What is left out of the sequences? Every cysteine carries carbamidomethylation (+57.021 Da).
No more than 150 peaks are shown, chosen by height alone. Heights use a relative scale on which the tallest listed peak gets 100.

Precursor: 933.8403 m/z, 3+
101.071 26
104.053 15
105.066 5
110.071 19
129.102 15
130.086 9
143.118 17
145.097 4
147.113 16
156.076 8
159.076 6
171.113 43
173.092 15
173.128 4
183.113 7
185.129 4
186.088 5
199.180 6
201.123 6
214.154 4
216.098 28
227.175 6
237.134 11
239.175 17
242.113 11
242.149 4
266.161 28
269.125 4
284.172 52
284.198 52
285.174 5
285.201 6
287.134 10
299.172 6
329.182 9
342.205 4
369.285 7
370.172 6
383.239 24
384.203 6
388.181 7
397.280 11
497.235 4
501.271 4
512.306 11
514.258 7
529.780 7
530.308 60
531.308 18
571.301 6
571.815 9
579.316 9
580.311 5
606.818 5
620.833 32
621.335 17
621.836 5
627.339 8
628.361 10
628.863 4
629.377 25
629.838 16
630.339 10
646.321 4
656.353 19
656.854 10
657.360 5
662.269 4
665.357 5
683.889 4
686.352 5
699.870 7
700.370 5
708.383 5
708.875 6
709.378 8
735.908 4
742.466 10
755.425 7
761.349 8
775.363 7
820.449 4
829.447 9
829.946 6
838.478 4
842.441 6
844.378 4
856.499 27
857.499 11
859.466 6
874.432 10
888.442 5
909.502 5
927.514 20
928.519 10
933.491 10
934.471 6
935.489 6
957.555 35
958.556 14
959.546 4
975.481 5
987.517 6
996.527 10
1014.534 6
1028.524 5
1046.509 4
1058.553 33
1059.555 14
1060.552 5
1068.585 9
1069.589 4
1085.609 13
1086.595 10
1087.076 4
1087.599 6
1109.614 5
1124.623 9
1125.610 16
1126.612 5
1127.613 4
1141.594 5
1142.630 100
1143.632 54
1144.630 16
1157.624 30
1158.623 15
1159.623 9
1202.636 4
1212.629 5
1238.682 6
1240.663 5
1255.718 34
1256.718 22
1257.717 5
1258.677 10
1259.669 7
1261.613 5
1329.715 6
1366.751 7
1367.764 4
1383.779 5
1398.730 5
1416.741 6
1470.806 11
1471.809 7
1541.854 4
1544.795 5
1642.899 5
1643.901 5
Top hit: VAILDDKTAMVTASQLGQTNLVFVHK
Conf.: 99%
Modifications: none; Precursor error: -0.3 ppm; Explained intensity: 85%; Bond coverage: 23 of 25; Protein match: Nuclear pore membrane glycoprotein 210-like (NUP210L, Q5VU65); Neutral mass: 2798.499 Da
Peaks accounted for: 1142.63 y10, 530.31 y4, 1143.63 y10 isotope, 284.17 y2, 284.20 b3, 171.11 b2, 957.56 y8, 1255.72 y11, 1058.55 b10, 620.83 b12-18^2, 1157.62 b11, 216.10 internal-SQ, 266.16 y2-18, 856.50 y7, 101.07 immonium Q, 629.38 y5, 383.24 y3, 1256.72 y11 isotope, 927.51 b9, 656.35 b13-18^2, 110.07 immonium H, 531.31 y4 isotope, 621.34 b12-18^2 isotope, 143.12 a2, 629.84 b12^2, 1125.61 y10-17, 147.11 y1, 1144.63 y10 2nd isotope, 173.09 internal-TA, 1158.62 b11 isotope, 129.10 y1-18, 104.05 immonium M, 1059.56 b10 isotope, 958.56 y8 isotope, 1085.61 y9, 397.28 b4, 1470.81 y13, 857.50 y7 isotope, 237.13 internal-VH, 512.31 b5, 1258.68 b12, 742.47 y6, 928.52 b9 isotope, 628.36 y11^2, 656.85 b13-18^2 isotope, 630.34 b12^2 isotope, 287.13 internal-ASQ, 1124.62 y10-18, 329.18 internal-SQL, 571.82 y10^2, 1159.62 b11 2nd isotope, 579.32 b11^2, 829.45 b16^2, 130.09 y1-17, 1068.59 y9-17, 627.34 b6, 709.38 b14^2 isotope, 388.18 internal-TASQ, 529.78 b10^2, 183.11 internal-VT-18, 699.87 b14-18^2, 755.43 b7, 1471.81 y13 isotope, 369.29 a4, 1366.75 y12-17, 708.88 b14^2, 201.12 internal-VT, 299.17 internal-QLG, 1014.53 y19-17^2, 384.20 internal-FVH, 227.18 internal-IL, 1238.68 y11-17, 829.95 b16^2 isotope, 285.20 b3 isotope, 159.08 internal-AS, 1329.72 b13, 1416.74 b14, 199.18 internal-IL-28, 1398.73 b14-18, 700.37 b14-18^2 isotope, 1642.90 y15, 1383.78 y12, 1240.66 b12-18, 665.36 b13^2, 1257.72 y11 2nd isotope, 285.17 y2 isotope, 1060.55 b10 2nd isotope, 657.36 b13-18^2 2nd isotope, 1126.61 y10-17 isotope, 186.09 internal-GQ, 1643.90 y15 isotope, 909.50 b9-18, 1544.80 b15, 621.84 b12-18^2 2nd isotope, 145.10 internal-TA-28, 1069.59 y9-17 isotope, 342.21 internal-ILD, 173.13 internal-VT-28, 269.13 internal-ASQ-18, 838.48 b8-18, 820.45 b16-18^2, 185.13 internal-AI, 1127.61 y10-17 2nd isotope, 242.15 internal-QL, 214.15 internal-QL-28, 1367.76 y12-17 isotope, 628.86 y11^2 isotope, 735.91 y13^2, 1541.85 y14

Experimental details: The material is from Homo sapiens. The sample was digested using trypsin. How were the ions fragmented? By HCD.